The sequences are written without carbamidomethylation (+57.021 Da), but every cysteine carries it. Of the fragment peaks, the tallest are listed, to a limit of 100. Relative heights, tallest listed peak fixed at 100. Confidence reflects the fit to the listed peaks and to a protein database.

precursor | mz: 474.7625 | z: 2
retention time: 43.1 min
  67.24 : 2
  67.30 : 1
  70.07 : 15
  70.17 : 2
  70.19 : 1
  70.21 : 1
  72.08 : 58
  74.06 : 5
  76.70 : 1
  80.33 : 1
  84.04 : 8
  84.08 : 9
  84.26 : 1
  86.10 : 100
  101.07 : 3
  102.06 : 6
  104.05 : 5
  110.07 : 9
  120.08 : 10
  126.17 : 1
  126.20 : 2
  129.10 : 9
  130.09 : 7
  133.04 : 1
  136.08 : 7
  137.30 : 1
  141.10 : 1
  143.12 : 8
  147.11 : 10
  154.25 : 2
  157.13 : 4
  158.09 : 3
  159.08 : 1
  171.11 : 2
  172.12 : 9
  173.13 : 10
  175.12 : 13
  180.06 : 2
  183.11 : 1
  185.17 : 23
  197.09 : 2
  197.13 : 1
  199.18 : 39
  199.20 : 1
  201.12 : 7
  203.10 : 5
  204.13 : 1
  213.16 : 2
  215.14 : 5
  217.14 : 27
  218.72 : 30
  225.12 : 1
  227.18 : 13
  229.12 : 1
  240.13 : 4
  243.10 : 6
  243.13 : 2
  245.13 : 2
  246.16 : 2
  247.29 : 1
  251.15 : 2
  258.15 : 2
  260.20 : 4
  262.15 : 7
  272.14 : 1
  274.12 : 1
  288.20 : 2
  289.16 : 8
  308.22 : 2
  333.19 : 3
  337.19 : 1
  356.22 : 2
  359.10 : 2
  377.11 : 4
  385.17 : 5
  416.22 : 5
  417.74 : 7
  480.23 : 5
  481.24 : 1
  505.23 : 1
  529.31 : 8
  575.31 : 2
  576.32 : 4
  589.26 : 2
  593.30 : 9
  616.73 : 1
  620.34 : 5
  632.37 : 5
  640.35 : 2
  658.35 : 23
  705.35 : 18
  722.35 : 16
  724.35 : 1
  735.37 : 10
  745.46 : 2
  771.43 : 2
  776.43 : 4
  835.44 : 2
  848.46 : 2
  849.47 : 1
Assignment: LLEIM[Oxidation]SAR (very high)
Modifications: oxidation on M5
Mass error: -0.6 ppm
Intensity explained: 36%
Backbone bonds with an ion: 7 of 7
From protein: Eukaryotic translation initiation factor 3 subunit C (eIF3c, A1ZAX1)
Residues: 312-319
Fragment assignments:
84.04 immonium E-H2O
86.10 immonium L/I
102.06 immonium E
104.05 immonium M
158.09 y1-NH3
175.12 y1
199.18 a2
227.18 b2
246.16 y2
333.19 y3
356.22 b3
416.22 y4-CH4SO
480.23 y4
593.30 y5
658.35 y6-CH4SO
722.35 y6
835.44 y7

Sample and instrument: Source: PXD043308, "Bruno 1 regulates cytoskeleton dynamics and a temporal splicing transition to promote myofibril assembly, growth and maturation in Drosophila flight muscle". Organism of origin: Drosophila melanogaster. Recorded for this sample: material: flight muscle. Enzyme used for proteolysis: trypsin. Acquisition details: instrument Q Exactive HF, fragmentation HCD.